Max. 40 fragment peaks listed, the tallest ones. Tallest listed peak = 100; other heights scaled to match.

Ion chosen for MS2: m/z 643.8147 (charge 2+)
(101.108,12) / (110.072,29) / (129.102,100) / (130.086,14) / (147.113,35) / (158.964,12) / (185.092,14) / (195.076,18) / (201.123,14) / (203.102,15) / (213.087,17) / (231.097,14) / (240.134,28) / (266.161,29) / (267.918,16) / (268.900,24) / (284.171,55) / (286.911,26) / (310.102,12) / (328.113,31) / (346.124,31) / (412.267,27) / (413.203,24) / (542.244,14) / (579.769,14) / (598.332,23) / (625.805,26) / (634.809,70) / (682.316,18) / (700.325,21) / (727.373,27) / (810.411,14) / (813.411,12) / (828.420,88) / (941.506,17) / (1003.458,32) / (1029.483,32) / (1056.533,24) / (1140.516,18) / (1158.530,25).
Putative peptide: ETDITEADHKK
ID confidence: good
Modified residues: none
Calculated mass: 1285.6150 Da
Precursor error: -0.1 ppm
Matched intensity: 60%
Interpreted peaks: 147.113 [y1+] | 412.267 [y3+] | 598.332 [y5+] | 727.373 [y6+] | 828.420 [y7+] | 941.506 [y8+] | 1056.533 [y9+] | 231.097 [b2+] | 346.124 [b3+] | 1140.516 [b10+] | 129.102 [y1-H2O+] | 130.086 [y1-NH3+] | 810.411 [y7-H2O+] | 213.087 [b2-H2O+] | 328.113 [b3-H2O+] | 542.244 [b5-H2O+] | 203.102 [a2+] | 634.809 [p-H2O++] | 266.161 [int. HK] | 101.108 [imm. K] | 110.072 [imm. H]

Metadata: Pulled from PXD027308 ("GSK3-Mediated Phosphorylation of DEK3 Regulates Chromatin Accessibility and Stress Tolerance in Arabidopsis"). The analysed material came from Arabidopsis thaliana. The sample: material: seedling nuclei; time: 10 days old; genotype: DEK3-GFP wild type; treatment: GFP immunoprecipitation; extract: anti-GFP pull-down of cross-linked nuclear extract. The peptides come from proteins digested with trypsin. Recorded with HCD fragmentation (instrument: Q Exactive).